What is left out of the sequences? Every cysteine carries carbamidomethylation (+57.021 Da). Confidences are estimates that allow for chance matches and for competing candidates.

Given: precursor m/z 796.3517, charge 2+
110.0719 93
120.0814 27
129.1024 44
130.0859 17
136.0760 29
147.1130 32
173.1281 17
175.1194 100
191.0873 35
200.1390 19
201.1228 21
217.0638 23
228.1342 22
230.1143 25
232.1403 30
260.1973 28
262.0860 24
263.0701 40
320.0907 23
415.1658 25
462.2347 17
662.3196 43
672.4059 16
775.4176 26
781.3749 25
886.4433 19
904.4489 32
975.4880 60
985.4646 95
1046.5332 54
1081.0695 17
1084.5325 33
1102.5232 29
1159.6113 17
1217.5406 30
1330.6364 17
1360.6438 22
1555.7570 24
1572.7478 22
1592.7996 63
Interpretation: M(ox)DGSTVGFGGEYDIK
Estimated confidence: 0.99
Alternative assignments: none
Modified residues: oxidation on M1; Monoisotopic mass: 1590.6872 Da; Precursor mass error: +1.0 ppm; Explained intensity: 29%; Bond coverage: 7 of 14; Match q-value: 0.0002; Source protein: L,D-transpeptidase LppS (lppS6, A0ABY3Z6Q7); Position in protein: 309-323; Organism: Streptomyces rimosus; Neutral mass: 1590.689 Da
Labelled peaks:
120.0814  imm. F
129.1024  y1-H2O
130.0859  y1-NH3
136.0760  imm. Y
147.1130  y1
260.1973  y2
263.0701  b2
320.0907  b3
781.3749  y7
985.4646  y9
1084.5325  y10

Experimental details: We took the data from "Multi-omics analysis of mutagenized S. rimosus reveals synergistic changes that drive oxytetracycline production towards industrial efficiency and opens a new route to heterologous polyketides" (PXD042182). The sample was prepared from Streptomyces rimosus subsp. rimosus. Experimental condition: material: cells. Peptides were generated by digestion with trypsin. The measurements were made on Q Exactive HF. Fragment m/z values are singly charged equivalents where a charge could be assigned, and as recorded otherwise.